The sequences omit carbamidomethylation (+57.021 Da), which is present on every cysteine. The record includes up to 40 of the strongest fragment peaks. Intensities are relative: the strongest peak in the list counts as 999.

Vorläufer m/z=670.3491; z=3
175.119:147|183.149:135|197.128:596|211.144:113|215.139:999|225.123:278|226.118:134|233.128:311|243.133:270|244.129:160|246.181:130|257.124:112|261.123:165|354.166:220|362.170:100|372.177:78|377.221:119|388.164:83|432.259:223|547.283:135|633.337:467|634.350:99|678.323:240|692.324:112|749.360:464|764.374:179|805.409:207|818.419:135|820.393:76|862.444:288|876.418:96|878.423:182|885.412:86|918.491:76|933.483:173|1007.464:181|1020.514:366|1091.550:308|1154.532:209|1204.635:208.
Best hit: IPYTSSGVLASALAMDKER (confident)
Modifications: none | Formula: C87H145N23O29S | Calculated monoisotopic mass: 2008.0299 Da | Matched intensity: 42% | Cleavages seen: 12 of 18 | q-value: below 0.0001 | Source protein: D-alanine--D-alanine ligase (ddl, Q5LU57) | Location: 87-105 | Protein's organism: Ruegeria pomeroyi | Precursor neutral mass: 2008.025 Da
Peak annotations:
175.119 y_1
432.259 y_3
547.283 y_4
678.323 y_5
749.360 y_6
862.444 y_7
933.483 y_8
1020.514 y_9
1091.550 y_10
1204.635 y_11
818.419 y_16 2+
211.144 b_2
805.409 b_8
918.491 b_9
183.149 a_2
226.118 internal SGV-H2O
244.129 internal SGV
362.170 internal PYT
Probably co-isolated: EIELEDKFENMGAQMVK/3 at m/z 670.99, with b_2 243.133, y_2 246.181, b_3 372.177, y_3 377.221, y_6 633.337, y_7 764.374, y_8 878.423, y_9 1007.464, y_10 1154.532

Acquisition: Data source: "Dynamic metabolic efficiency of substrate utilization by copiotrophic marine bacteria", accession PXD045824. The study's record names Alteromonas macleodii and Ruegeria pomeroyi DSS-3. Experimental condition: strain: DSS-3; material: cells; medium: glucose + acetate. The protease used was trypsin. The instrument in this experiment was Orbitrap Fusion.